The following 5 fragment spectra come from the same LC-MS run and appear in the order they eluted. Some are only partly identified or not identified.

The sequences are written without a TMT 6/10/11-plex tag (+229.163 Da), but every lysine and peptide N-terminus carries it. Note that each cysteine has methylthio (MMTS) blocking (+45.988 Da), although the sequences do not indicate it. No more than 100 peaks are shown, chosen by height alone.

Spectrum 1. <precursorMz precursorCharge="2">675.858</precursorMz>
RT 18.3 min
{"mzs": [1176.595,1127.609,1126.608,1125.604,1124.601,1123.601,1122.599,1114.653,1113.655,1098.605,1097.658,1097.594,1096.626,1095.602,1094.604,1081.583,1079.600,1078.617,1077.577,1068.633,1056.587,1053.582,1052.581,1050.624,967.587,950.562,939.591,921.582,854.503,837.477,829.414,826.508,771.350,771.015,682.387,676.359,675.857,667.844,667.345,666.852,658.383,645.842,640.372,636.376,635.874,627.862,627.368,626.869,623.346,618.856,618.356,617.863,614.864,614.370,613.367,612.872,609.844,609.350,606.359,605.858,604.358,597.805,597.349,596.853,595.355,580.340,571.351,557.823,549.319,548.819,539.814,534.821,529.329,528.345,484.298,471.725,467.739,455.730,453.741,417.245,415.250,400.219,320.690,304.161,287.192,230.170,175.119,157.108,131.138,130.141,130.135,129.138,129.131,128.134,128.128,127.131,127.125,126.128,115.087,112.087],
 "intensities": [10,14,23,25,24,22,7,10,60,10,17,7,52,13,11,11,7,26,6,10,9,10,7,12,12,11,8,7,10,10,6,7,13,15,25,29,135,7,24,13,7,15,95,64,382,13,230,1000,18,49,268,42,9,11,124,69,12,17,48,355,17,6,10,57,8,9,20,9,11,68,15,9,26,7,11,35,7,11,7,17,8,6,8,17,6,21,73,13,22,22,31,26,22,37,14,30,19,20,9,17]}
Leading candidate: GQRS[+79.9663]PVLER (99%)
Molecular formula: C51[13C]4H97N17[15N]O19P
Cleavages seen: 7 of 8
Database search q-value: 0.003
From protein: Synaptopodin (Synpo, Q8CC35)
Protein's organism: Mus musculus
Annotated peaks:
112.087	imm(R-17)
126.128	reporter ion
127.125	reporter ion
127.131	reporter ion
128.128	reporter ion
128.134	reporter ion
129.131	reporter ion
129.138	reporter ion
130.135	reporter ion
130.141	reporter ion
131.138	reporter ion
157.108	y1-18
175.119	y1
230.170	tag ion
287.192	b1
304.161	y2
320.690	b4-98(2+)
400.219	y3-17
415.250	b2
417.245	y3
467.739	b6(2+)
539.814	b8-98(2+)
571.351	b3
595.355	y5-18
613.367	y5
614.370	y5 13C
626.869	parent-98(2+)
627.368	parent-98(2+) 13C
640.372	b4-98
666.852	parent-18(2+)
667.345	parent-17(2+)
667.844	parent-17(2+) 13C
675.857	parent(2+)
676.359	parent(2+) 13C
682.387	y6-98
1078.617	b8-98
1176.595	b8

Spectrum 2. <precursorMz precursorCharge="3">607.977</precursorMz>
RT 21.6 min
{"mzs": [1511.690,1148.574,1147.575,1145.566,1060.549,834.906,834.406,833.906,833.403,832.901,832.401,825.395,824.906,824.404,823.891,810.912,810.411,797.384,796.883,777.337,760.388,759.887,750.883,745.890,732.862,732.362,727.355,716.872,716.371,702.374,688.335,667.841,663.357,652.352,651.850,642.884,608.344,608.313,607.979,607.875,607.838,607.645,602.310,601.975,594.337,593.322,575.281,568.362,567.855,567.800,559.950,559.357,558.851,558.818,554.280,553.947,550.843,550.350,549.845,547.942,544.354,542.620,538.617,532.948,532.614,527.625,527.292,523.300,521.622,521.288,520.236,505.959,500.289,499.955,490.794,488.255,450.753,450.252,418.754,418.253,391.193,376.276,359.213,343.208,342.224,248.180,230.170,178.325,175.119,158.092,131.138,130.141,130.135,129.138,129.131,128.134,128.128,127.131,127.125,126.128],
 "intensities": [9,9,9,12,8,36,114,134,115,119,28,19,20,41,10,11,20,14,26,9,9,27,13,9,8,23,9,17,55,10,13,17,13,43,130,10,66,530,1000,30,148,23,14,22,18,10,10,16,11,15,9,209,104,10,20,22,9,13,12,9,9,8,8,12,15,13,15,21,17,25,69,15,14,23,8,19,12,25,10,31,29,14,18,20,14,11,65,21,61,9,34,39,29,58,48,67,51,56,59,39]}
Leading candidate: EEAEKAADESER (99%)
Molecular formula: C69[13C]8H126N18[15N]2O30
Cleavages seen: 10 of 11
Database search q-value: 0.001
Annotated peaks:
126.128	reporter ion
127.125	reporter ion
127.131	reporter ion
128.128	reporter ion
128.134	reporter ion
129.131	reporter ion
129.138	reporter ion
130.135	reporter ion
130.141	reporter ion
131.138	reporter ion
158.092	y1-17
175.119	y1
230.170	tag ion
359.213	b1
391.193	y3
488.255	b2
520.236	y4
523.300	b5(2+)
558.818	b6(2+)
567.800	y8(2+)
594.337	b7(2+)
601.975	parent-18(3+)
602.310	parent-18(3+) 13C
607.979	parent(3+)
608.313	parent(3+) 13C
651.850	b8(2+)
652.352	b8(2+) 13C
667.841	y10(2+)
688.335	b4
716.371	b9(2+)
716.872	b9(2+) 13C
732.362	y11(2+)
732.862	y11(2+) 13C
750.883	b10-18(2+)
759.887	b10(2+)
760.388	b10(2+) 13C
777.337	y7
824.404	b11(2+)
824.906	b11(2+) 13C

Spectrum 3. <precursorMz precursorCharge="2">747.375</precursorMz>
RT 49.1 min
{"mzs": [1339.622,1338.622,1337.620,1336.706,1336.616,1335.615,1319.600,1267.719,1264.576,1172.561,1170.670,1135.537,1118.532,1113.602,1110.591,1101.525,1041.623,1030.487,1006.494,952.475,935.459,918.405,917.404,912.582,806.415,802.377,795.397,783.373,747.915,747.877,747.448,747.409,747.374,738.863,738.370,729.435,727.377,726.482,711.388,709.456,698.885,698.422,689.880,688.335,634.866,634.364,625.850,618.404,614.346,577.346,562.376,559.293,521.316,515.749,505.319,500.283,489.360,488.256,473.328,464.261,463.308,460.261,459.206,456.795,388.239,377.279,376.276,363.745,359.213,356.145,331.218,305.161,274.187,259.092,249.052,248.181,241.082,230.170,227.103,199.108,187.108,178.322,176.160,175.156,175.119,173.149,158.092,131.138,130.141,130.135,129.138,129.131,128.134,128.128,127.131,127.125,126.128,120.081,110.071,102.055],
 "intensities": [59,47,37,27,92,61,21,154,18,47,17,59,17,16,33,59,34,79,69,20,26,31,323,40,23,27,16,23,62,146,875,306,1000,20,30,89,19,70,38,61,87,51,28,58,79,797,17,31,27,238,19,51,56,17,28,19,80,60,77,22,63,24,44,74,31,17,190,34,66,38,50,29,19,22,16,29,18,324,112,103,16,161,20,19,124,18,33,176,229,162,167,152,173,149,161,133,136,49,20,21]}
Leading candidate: EEAENN[+0.9840]LAAFR (99%)
Molecular formula: C61[13C]4H101N16[15N]O23
Cleavages seen: 10 of 10
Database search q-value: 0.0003
From protein: Desmin (Des, P31001)
Protein's organism: Mus musculus
Annotated peaks:
102.055	imm(E)
120.081	imm(F)
126.128	reporter ion
127.125	reporter ion
127.131	reporter ion
128.128	reporter ion
128.134	reporter ion
129.131	reporter ion
129.138	reporter ion
130.135	reporter ion
130.141	reporter ion
131.138	reporter ion
158.092	y1-17
175.119	y1
230.170	tag ion
305.161	y2-17
331.218	a1
359.213	b1
460.261	a2
464.261	y4
488.256	b2
559.293	b3
577.346	y5
688.335	b4
738.370	parent-18(2+)
738.863	parent-17(2+)
747.374	parent(2+)
747.877	parent(2+) 13C
802.377	b5
806.415	y7
917.404	b6
918.405	b6 13C
935.459	y8
1006.494	y9
1030.487	b7
1101.525	b8
1135.537	y10
1172.561	b9

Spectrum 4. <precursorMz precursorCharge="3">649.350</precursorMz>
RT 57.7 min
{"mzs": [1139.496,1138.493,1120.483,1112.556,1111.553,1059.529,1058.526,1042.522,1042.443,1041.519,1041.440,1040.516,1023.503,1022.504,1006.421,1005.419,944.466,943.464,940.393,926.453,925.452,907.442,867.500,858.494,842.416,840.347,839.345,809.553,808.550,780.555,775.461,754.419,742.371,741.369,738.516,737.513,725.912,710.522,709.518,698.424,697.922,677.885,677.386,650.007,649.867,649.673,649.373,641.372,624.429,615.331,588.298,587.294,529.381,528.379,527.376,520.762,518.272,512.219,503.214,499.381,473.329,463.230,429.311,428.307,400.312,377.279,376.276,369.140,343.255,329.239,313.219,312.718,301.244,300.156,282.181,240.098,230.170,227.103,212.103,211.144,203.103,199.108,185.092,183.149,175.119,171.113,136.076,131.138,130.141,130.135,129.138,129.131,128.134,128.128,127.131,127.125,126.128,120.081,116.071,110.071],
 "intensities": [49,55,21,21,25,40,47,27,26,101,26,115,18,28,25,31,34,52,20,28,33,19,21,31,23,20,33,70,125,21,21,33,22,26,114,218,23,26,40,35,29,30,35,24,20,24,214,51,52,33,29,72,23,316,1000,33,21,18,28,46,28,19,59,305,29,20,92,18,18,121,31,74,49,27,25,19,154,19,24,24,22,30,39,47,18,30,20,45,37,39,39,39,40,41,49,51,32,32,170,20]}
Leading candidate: VVVPIAPTYRS[+79.9663]PGPSP (98%)
Molecular formula: C84[13C]4H142N20[15N]O26P
Cleavages seen: 11 of 15
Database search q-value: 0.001
From protein: Proline-rich protein 33 (Prr33, Q8C494)
Protein's organism: Mus musculus
Annotated peaks:
116.071	y1
126.128	reporter ion
127.125	reporter ion
127.131	reporter ion
128.128	reporter ion
128.134	reporter ion
129.131	reporter ion
129.138	reporter ion
130.135	reporter ion
130.141	reporter ion
131.138	reporter ion
136.076	imm(Y)
171.113	int PT-28
183.149	int PI-28
185.092	y2-18
199.108	int PT
203.103	y2
211.144	int PI
230.170	tag ion
282.181	int PIA
300.156	y3
301.244	a1
329.239	b1
400.312	a2
428.307	b2
429.311	b2 13C
499.381	a3
512.219	y9-18(2+)
518.272	int PTYR
520.762	y10-98(2+)
527.376	b3
528.379	b3 13C
529.381	b3 13C2
624.429	b4
697.922	b11-98(2+)
698.424	b11-98(2+) 13C
709.518	a5
710.522	a5 13C
737.513	b5
738.516	b5 13C
780.555	a6
808.550	b6
809.553	b6 13C
842.416	y8-98
940.393	y8
943.464	y9-98
944.466	y9-98 13C
1040.516	y10-98
1041.440	y9
1041.519	y10-98 13C
1042.443	y9 13C
1042.522	y10-98 13C2
1111.553	y11-98
1112.556	y11-98 13C
1120.483	y10-18
1138.493	y10
1139.496	y10 13C

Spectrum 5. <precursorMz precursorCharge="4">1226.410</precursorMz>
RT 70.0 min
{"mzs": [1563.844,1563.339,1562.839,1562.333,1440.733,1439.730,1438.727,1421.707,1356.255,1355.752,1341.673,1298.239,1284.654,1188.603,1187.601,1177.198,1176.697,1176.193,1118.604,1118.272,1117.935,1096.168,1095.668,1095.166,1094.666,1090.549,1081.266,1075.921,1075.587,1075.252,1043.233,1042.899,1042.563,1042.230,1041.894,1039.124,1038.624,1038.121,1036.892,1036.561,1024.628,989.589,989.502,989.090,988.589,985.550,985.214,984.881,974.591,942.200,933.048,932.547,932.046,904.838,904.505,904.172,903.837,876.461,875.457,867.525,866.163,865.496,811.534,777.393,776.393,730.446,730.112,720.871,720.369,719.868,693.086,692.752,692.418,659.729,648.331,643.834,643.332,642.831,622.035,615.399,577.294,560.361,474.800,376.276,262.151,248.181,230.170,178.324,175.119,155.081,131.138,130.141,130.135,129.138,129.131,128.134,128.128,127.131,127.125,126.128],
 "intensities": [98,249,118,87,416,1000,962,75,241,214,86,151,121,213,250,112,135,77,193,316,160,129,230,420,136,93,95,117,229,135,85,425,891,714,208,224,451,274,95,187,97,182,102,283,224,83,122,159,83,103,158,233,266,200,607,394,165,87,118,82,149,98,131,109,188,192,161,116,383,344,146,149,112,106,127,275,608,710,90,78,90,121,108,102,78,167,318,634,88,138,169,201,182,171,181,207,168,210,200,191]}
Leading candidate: RLQAIHLEGEKEIVIYQDDLEGDVQIPGPPTNVQASEVSR picked at isotope +1 (65%); alternatively RLQAIHLEGEKEIVIYQ[+0.9840]DDLEGDVQIPGPPTNVQASEVSR (35%)
From protein: Myomesin 2 (Myom2, Q14BI5)
Protein's organism: Mus musculus
Annotated peaks under the best match:
126.128	reporter ion
127.125	reporter ion
127.131	reporter ion
128.128	reporter ion
128.134	reporter ion
129.131	reporter ion
129.138	reporter ion
130.135	reporter ion
130.141	reporter ion
131.138	reporter ion
155.081	int PG
175.119	y1
230.170	tag ion
262.151	y2
474.800	b6(2+)
577.294	y5
642.831	y12(2+)
643.332	y12(2+) 13C
643.834	y12(2+) 13C2
648.331	y6
692.418	b14(3+)
692.752	b14(3+) 13C
693.086	b14(3+) 13C2
719.868	y14(2+)
720.369	y14(2+) 13C
720.871	y14(2+) 13C2
730.112	b15(3+)
730.446	b15(3+) 13C
776.393	y7
777.393	y7 13C
811.534	b5
865.496	b18(3+)
867.525	b11(2+)
875.457	y8
876.461	y8 13C
903.837	b19(3+)
904.172	b19(3+) 13C
904.505	b19(3+) 13C2
904.838	b19(3+) 13C3
932.046	b12(2+)
932.547	b12(2+) 13C
933.048	b12(2+) 13C2
988.589	b13(2+)
989.090	b13(2+) 13C
989.502	y9
989.589	b13(2+) 13C2
1038.121	b14(2+)
1038.624	b14(2+) 13C
1039.124	b14(2+) 13C2
1041.894	b23(3+)
1042.230	b23(3+) 13C
1042.563	b23(3+) 13C2
1042.899	b23(3+) 13C3
1090.549	y10
1094.666	b15(2+)
1095.166	b15(2+) 13C
1095.668	b15(2+) 13C2
1096.168	b15(2+) 13C3
1176.193	b16(2+)
1176.697	b16(2+) 13C
1177.198	b16(2+) 13C2
1187.601	y11
1188.603	y11 13C
1284.654	y12
1341.673	y13
1421.707	y14-17
1438.727	y14
1439.730	y14 13C
1440.733	y14 13C2
1562.333	b23(2+)
1562.839	b23(2+) 13C
1563.339	b23(2+) 13C2
1563.844	b23(2+) 13C3

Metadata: In terms of species, the sample is from Mus musculus. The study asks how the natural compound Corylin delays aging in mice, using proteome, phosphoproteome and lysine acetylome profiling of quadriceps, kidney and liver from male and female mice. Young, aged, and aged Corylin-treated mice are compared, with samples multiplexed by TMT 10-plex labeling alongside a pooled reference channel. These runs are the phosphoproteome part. Peptides were generated by digestion with trypsin. The spectra were recorded on Orbitrap Fusion Lumos.